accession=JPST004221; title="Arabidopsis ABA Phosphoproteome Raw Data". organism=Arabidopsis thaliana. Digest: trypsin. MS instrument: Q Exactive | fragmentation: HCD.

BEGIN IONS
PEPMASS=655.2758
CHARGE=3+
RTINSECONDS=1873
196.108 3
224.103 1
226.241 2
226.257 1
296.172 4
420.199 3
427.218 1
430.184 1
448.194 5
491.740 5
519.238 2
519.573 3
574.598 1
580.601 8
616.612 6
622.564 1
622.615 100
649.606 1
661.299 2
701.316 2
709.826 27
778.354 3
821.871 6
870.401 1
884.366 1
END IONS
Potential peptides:
1. GS[Phospho]PSHPSHDEFDRYPR, firm
Modifications: phosphorylation on S2 | Elemental formula: C81H115N26O30P | Intensity explained: 86% | Cleavages seen: 8 of 15 | Source protein: Protein ENHANCED DISEASE RESISTANCE 4 (EDR4, Q9FHK4) | Organism: Arabidopsis thaliana | Precursor neutral mass: 1962.806 Da | Residues the ladder does not order: G1-S2, S7-D9, F11-D12, R13-R16
Annotated peaks:
224.10	b3-H3PO4
296.17	y4++
427.22	y6++
448.19	b5-H3PO4
491.74	y7++
580.60	y14+++
622.62	parent-H3PO4+++
661.30	y10++
701.32	y11-NH3++
709.83	y11++
778.35	y12++
821.87	y13++
870.40	y14++
884.37	b9-H3PO4